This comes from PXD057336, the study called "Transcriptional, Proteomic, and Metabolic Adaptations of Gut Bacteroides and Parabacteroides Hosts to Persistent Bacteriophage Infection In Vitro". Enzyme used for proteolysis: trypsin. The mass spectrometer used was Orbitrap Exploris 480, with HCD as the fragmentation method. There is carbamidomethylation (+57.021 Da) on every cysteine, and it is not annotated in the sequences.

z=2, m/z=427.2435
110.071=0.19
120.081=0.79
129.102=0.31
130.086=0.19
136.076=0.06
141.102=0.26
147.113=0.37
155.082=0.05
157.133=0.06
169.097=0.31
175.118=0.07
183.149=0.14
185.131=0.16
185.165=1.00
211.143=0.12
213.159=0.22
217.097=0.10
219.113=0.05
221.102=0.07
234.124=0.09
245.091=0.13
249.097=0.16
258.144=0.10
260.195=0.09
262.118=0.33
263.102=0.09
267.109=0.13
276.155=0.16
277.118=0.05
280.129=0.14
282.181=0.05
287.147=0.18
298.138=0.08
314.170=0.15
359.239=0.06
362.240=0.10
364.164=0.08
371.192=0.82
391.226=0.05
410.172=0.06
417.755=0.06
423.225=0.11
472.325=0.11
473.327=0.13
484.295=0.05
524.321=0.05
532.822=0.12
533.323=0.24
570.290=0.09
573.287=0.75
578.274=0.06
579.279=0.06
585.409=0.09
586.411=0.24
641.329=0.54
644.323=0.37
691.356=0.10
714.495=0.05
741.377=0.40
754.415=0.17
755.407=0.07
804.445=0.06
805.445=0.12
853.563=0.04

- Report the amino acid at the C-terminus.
  Lysine [K].

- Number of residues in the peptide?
  It has 7 residues.

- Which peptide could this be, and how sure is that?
  VLAFFEK
Est. probability: 99%

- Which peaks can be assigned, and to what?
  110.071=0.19 none
120.081=0.79 imm. F
129.102=0.31 y1-H2O
130.086=0.19 y1-NH3
136.076=0.06 none
141.102=0.26 none
147.113=0.37 y1
155.082=0.05 none
157.133=0.06 none
169.097=0.31 none
175.118=0.07 none
183.149=0.14 none
185.131=0.16 none
185.165=1.00 a2
211.143=0.12 none
213.159=0.22 b2
217.097=0.10 none
219.113=0.05 none
221.102=0.07 none
234.124=0.09 none
245.091=0.13 none
249.097=0.16 none
258.144=0.10 y2-H2O
260.195=0.09 none
262.118=0.33 none
263.102=0.09 none
267.109=0.13 none
276.155=0.16 y2
277.118=0.05 none
280.129=0.14 none
282.181=0.05 none
287.147=0.18 none
298.138=0.08 none
314.170=0.15 none
359.239=0.06 none
362.240=0.10 none
364.164=0.08 none
371.192=0.82 none
391.226=0.05 none
410.172=0.06 none
417.755=0.06 none
423.225=0.11 y3
472.325=0.11 none
473.327=0.13 none
484.295=0.05 none
524.321=0.05 none
532.822=0.12 none
533.323=0.24 none
570.290=0.09 y4
573.287=0.75 none
578.274=0.06 none
579.279=0.06 none
585.409=0.09 none
586.411=0.24 none
641.329=0.54 y5
644.323=0.37 none
691.356=0.10 none
714.495=0.05 none
741.377=0.40 none
754.415=0.17 y6
755.407=0.07 none
804.445=0.06 none
805.445=0.12 none
853.563=0.04 none

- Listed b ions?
  b2.